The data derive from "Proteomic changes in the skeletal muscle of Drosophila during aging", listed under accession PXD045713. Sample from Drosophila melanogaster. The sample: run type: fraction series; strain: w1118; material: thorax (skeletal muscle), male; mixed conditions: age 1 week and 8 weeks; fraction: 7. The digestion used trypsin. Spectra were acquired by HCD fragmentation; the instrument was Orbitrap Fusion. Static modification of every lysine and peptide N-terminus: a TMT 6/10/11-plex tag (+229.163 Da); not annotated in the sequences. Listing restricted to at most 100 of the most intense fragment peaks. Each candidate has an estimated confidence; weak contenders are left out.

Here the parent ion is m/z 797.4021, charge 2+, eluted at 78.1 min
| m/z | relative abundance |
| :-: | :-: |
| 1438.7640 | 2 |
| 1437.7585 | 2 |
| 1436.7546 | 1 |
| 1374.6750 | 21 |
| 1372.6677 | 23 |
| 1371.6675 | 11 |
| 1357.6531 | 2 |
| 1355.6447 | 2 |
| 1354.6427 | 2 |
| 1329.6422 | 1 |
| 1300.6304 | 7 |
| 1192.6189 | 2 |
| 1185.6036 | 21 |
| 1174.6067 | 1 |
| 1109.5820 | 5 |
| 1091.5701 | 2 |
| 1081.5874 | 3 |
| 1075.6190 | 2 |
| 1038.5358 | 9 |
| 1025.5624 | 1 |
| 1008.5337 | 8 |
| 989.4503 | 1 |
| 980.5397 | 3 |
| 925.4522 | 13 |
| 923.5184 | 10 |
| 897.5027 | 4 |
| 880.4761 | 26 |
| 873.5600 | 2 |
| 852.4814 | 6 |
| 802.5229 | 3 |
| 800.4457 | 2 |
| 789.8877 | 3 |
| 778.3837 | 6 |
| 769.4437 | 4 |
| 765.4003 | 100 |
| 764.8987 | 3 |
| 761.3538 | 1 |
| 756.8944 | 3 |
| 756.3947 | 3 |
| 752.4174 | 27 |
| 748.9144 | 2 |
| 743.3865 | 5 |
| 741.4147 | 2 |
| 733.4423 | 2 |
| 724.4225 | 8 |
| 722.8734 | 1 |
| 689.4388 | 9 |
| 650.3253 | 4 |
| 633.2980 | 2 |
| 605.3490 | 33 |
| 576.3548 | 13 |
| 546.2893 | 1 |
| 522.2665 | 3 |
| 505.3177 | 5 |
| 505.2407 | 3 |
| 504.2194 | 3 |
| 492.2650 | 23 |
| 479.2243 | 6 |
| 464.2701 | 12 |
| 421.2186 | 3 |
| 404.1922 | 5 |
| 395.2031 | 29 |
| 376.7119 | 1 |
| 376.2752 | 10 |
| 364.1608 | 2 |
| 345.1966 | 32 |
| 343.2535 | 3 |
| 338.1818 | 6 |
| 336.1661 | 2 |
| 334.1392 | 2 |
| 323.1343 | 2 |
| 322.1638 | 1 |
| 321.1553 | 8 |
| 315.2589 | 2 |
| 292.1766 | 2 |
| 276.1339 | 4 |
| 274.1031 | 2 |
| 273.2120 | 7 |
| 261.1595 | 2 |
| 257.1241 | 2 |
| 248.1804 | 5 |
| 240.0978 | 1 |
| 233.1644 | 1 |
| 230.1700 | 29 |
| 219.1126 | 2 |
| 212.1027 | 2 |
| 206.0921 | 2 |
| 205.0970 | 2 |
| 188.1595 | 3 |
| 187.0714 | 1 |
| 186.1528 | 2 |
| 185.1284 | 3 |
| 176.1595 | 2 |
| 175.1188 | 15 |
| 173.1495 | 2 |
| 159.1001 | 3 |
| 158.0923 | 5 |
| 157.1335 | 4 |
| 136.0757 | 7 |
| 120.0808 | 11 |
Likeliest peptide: DFLFQQTM(ox)YR
Conf.: 0.99
Could also be: none
Chemical formula: C70[13C]4H109N16[15N]O20S | Monoisotopic mass: 1592.7860 Da | Precursor mass error: +2.3 ppm | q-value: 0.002 | From protein: Lactoylglutathione lyase (Glo1, A1Z6X6) | Protein positions: 25-34 | Protein's organism: Drosophila melanogaster | Neutral mass: 1592.790 Da | Residues whose order the peaks leave open: none
Labelled peaks:
ion	m/z
Imm-F	120.08
Imm-Y	136.08
y1-NH3	158.09
y1	175.12
tag ion	230.17
y2-NH3	321.16
y2	338.18
b1	345.20
FQQ internal	404.19
y3-CH4SO	421.22
a2	464.27
b2	492.27
FQQT internal	505.24
y4-CH4SO	522.27
b3	605.35
y5-CH4SO	650.33
a4	724.42
b4	752.42
precursor-CH4SO++	765.40
y6-CH4SO	778.38
a5	852.48
b5	880.48
y7-CH4SO	925.45
a6	980.54
y7	989.45
b6	1008.53
y8-CH4SO	1038.54
a7	1081.59
b7-H2O	1091.57
b7	1109.58
y9-CH4SO	1185.60
b8-CH4SO	1192.62